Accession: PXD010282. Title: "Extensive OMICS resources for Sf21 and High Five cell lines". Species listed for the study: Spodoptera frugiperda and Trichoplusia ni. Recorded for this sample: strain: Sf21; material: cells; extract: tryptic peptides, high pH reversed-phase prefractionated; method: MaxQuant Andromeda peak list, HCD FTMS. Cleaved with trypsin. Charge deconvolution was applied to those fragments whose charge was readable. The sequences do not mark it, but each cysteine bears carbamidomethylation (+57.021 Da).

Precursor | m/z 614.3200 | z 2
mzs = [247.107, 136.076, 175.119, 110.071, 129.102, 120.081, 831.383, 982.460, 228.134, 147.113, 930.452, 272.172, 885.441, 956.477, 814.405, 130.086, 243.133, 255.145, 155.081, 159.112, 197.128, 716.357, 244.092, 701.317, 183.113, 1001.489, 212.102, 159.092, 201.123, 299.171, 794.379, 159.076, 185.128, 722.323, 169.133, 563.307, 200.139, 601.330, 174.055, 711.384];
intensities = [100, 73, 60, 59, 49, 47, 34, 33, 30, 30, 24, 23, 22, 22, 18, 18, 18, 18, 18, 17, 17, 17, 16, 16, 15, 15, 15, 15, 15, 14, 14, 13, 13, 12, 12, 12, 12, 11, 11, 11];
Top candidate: SALAALEEGGGPR
Confidence: 0.99
Modified residues: none; Monoisotopic mass: 1226.6255 Da; Mass error: -0.1 ppm; Backbone bonds with an ion: 6 of 12
Marked peaks: 159.076 b_2 | 175.119 y_1 | 255.145 y_2-17 | 272.172 y_2 | 701.317 y_7 | 814.405 y_8 | 885.441 y_9 | 956.477 b_11